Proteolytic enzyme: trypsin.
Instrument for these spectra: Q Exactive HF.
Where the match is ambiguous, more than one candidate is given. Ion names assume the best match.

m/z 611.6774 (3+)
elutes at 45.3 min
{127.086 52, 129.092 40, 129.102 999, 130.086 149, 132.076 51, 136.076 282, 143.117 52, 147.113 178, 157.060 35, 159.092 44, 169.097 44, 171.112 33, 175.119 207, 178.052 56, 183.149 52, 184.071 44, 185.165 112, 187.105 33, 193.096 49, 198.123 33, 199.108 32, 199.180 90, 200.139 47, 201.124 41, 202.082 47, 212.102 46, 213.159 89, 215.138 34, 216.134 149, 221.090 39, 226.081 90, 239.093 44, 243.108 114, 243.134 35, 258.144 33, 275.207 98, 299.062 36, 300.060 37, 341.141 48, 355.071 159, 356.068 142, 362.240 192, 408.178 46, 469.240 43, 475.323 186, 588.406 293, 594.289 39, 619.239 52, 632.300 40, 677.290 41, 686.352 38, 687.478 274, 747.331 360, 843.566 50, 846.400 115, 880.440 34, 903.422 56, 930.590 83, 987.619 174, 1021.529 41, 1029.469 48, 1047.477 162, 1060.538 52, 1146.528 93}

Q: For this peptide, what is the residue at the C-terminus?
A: Lysine, written K.

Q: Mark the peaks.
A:
y1	147.113
y2	275.207
y3	362.240
y4	475.323
y5	588.406
y6	687.478
y8	843.566
y9	930.590
y10	987.619
b4	469.240
b5	632.300
b6	747.331
b7	846.400
b8	903.422
b10	1047.477
b11	1146.528
y1-H2O	129.102
y1-NH3	130.086
b10-H2O	1029.469
internal GSG-H2O	184.071
internal VL-CO	185.165
internal SK-H2O	198.123
internal LS	201.124
internal GSG	202.082
internal VL	213.159
internal SK	216.134
internal PDQYD	619.239
imm Y	136.076

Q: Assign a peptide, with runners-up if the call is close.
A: KPDQYDVGSGVVLLSKK (high)

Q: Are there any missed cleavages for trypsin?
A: Missed cleavages: 1; C-terminal to K16.

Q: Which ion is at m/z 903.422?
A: The peak at m/z 903.422 belongs to b8, i.e. the first 8 residues (KPDQYDVG), charge 1+.